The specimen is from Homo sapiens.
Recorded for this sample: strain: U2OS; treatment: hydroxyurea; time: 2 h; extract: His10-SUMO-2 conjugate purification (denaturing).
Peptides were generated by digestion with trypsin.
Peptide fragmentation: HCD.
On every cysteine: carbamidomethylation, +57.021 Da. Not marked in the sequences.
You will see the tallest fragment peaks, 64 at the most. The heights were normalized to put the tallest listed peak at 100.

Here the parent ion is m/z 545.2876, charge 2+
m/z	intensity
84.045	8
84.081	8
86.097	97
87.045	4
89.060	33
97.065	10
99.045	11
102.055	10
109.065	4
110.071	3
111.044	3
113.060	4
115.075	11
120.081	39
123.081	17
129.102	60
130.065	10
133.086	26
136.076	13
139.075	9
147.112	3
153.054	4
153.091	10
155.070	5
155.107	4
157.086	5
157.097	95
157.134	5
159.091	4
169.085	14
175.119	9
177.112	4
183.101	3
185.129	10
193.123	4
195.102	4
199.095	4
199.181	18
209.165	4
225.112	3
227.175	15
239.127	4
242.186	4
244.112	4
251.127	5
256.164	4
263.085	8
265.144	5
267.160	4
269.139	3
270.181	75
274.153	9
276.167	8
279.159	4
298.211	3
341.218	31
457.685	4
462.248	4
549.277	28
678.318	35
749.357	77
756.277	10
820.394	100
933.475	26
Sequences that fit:
1. [Carbamyl]-LLAAESWTR (99%)
Calculated monoisotopic mass: 1088.5615 Da
Intensity explained: 65%
Bond coverage: 8 of 8
Precursor neutral mass: 1088.561 Da
Residues whose order the peaks leave open: none
Annotation:
* 175.119 = y1+
* 276.167 = y2+
* 462.248 = y3+
* 549.277 = y4+
* 678.318 = y5+
* 749.357 = y6+
* 820.394 = y7+
* 933.475 = y8+
* 157.097 = b1+
* 270.181 = b2+
* 341.218 = b3+
* 129.102 = a1+
* 242.186 = a2+
* 157.134 = LA-CO internal
* 185.129 = LA internal
* 256.164 = LAA internal
* 84.045 = immonium E-H2O
* 86.097 = immonium L/I
* 102.055 = immonium E
* 159.091 = immonium W